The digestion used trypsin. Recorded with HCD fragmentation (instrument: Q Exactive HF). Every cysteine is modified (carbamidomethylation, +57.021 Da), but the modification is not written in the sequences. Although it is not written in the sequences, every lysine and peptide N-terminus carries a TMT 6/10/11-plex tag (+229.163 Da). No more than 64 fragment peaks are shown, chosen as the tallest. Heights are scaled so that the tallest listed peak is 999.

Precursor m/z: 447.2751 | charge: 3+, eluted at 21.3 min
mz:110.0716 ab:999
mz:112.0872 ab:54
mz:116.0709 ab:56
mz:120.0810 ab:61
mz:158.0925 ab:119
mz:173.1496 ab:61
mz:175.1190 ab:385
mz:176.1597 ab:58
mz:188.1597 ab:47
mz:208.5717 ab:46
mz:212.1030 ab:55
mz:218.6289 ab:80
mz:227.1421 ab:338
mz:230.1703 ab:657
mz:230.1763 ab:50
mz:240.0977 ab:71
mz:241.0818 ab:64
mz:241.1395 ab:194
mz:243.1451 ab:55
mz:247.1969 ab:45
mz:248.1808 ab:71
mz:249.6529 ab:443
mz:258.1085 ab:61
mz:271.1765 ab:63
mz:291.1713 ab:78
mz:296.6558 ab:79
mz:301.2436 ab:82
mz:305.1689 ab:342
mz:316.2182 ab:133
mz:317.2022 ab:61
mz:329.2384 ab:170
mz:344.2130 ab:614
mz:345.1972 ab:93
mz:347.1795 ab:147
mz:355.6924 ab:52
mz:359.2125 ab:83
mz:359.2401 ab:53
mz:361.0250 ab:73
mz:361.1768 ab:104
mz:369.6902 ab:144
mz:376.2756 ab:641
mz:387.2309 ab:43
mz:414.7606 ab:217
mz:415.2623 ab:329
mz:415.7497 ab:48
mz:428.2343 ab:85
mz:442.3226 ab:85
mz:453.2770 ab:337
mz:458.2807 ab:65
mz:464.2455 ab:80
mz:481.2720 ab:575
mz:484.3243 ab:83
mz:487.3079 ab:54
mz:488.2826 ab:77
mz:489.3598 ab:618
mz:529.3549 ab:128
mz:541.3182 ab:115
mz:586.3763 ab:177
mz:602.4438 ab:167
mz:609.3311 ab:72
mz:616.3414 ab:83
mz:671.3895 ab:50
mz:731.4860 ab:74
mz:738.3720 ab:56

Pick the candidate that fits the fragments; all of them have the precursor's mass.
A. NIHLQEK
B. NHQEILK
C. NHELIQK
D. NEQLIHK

B
b and y ions with a match: 2 for A, 11 for B, 4 for C and 2 for D.

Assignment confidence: 99%
Annotated peaks: [(376.28, "y1+"), (489.36, "y2+"), (602.44, "y3+"), (731.49, "y4+"), (344.21, "b1+"), (481.27, "b2+"), (241.14, "b2++"), (609.33, "b3+"), (305.17, "b3++"), (738.37, "b4+"), (369.69, "b4++"), (464.25, "b2-NH3+"), (296.66, "b3-NH3++"), (361.18, "b4-NH3++"), (316.22, "a1+"), (453.28, "a2+"), (240.10, "int(QE-H2O)"), (258.11, "int(QE)"), (110.07, "immonium H"), (230.17, "cleaved tag")]
Probably mixed in: VISGHQEALR, 3+, precursor 446.93. Ions: y1+ 175.12, y3+ 359.24, b2+ 442.32, y4+ 488.28, b3+ 529.35, b4+ 586.38, y5+ 616.34